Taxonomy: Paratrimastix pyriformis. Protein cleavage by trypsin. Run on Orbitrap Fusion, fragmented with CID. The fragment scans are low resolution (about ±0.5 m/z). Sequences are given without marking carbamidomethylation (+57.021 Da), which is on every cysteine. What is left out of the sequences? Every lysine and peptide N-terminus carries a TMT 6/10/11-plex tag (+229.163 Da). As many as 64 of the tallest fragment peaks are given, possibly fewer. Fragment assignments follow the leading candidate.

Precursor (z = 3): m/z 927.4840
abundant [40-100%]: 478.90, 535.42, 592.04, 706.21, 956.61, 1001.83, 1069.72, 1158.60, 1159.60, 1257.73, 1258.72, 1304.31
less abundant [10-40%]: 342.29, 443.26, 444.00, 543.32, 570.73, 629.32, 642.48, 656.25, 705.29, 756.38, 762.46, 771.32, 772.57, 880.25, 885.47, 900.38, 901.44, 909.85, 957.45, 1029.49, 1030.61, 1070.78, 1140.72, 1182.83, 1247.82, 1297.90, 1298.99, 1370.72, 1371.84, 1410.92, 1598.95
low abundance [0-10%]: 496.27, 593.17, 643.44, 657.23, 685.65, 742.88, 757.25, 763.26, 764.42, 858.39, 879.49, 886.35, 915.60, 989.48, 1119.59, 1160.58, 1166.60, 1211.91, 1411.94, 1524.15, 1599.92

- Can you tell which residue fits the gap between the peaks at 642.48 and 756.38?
  Subtraction gives 113.90, which matches the residue mass of asparagine (N) (114.04).

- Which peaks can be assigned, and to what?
  496.27: y4
656.25: y5 +C
771.32: y6 +D
900.38: y7 +E
1029.49: y8 +E
1158.60: y9 +E
1257.73: y10 +V
629.32: y10^2+
1370.72: y11 +L
685.65: y11^2+
1598.95: y13 +DI
1119.59: y19^2+
543.32: b3 +IAE
642.48: b4 +V
756.38: b5 +N
885.47: b6 +E
956.61: b7 +A
478.90: b7^2+
1069.72: b8 +L
535.42: b8^2+
1182.83: b9 +I
592.04: b9^2+
1297.90: b10 +D
1410.92: b11 +I
706.21: b11^2+
1524.15: b12 +L
762.46: b12^2+
1211.91: b19^2+
342.29: y3-17
643.44: b4 13C
657.23: y5 13C
757.25: b5 13C
886.35: b6 13C
901.44: y7 13C
957.45: b7 13C
1030.61: y8 13C
1070.78: b8 13C
1159.60: y9 13C
1258.72: y10 13C
1298.99: b10 13C
1371.84: y11 13C
1411.94: b11 13C
1599.92: y13 13C

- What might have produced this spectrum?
  IAEVNEALIDILVEEEDCHALR
Conf.: 99%
Competing matches: none

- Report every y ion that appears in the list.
  y4, y5, y6, y7, y8, y9, y10, y11, y13 and y19.